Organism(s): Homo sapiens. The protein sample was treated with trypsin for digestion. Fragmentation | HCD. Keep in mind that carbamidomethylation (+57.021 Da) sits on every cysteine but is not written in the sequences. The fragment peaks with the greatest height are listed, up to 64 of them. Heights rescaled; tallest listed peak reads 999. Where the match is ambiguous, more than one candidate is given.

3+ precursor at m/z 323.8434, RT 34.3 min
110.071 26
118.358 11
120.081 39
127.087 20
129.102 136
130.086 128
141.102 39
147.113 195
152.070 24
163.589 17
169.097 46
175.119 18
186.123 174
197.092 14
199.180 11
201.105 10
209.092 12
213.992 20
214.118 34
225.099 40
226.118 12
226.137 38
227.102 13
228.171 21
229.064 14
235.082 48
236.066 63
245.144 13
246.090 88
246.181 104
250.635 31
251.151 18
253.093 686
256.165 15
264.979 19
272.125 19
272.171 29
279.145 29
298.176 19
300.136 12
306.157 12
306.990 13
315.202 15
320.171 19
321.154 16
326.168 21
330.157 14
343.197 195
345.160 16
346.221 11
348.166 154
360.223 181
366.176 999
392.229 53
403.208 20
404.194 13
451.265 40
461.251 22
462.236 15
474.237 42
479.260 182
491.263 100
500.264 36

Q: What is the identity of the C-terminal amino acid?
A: Lysine (K)

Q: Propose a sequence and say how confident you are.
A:
1. DHLLMNVK 0.99

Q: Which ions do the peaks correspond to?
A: immonium H = 110.071, y1-H2O = 129.102, y1-NH3 = 130.086, y1 = 147.113, internal NV-CO = 186.123, internal NV = 214.118, a2 = 225.099, y2-H2O = 228.171, b2-H2O = 235.082, internal MN = 246.090, y2 = 246.181, internal HL = 251.151, b2 = 253.093, y3-NH3 = 343.197, internal MNV = 345.160, b3-H2O = 348.166, y3 = 360.223, b3 = 366.176, b7-H2O++ = 403.208, a4 = 451.265, b4-H2O = 461.251, y4-NH3 = 474.237, b4 = 479.260, y4 = 491.263

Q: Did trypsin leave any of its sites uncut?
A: No site was missed.